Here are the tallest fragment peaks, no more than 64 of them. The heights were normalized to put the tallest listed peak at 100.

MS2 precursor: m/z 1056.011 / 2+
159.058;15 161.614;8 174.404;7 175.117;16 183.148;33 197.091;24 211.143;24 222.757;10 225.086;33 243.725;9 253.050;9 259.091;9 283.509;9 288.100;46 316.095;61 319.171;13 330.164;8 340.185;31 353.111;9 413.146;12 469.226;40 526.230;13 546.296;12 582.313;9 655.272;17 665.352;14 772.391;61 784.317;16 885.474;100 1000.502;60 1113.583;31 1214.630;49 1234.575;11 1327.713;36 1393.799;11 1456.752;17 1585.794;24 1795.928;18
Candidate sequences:
* (+26.02)-C(+57.02)EPIEELTIDLPENLSGR (fairly high, 90%)
Modifications: an acetaldehyde adduct on the N-terminus and carbamidomethylation on C1
Monoisotopic mass: 2110.0252 Da
Backbone bonds with an ion: 13 of 17
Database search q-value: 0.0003
Organism: Flavobacterium johnsoniae
Observed mass: 2110.007 Da
Residues the ladder does not order: C1-E2, P12-E13, N14-L15, S16-G17
Peak assignments:
* 159.058 = a1
* 175.117 = y1
* 183.148 = int. PI-CO
* 211.143 = int. PI
* 259.091 = int. EE
* 288.100 = a2
* 316.095 = b2
* 319.171 = y3
* 330.164 = int. TID
* 340.185 = int. EPI
* 413.146 = b3
* 469.226 = int. EPIE
* 526.230 = b4
* 546.296 = y5
* 582.313 = int. PIEEL
* 655.272 = b5
* 772.391 = y7
* 784.317 = b6
* 885.474 = y8
* 1000.502 = y9
* 1113.583 = y10
* 1214.630 = y11
* 1327.713 = y12
* 1456.752 = y13
* 1585.794 = y14
* 1795.928 = y16

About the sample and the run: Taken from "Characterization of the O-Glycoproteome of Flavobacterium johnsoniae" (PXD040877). The biological material was derived from Flavobacterium johnsoniae UW101. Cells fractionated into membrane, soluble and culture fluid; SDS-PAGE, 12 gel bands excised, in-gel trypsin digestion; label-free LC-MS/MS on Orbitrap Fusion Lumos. The sample: strain: UW101; material: soluble fraction; extract: SDS-PAGE gel bands, trypsin digest. Protein cleavage by trypsin. The spectra were recorded on Orbitrap Fusion Lumos.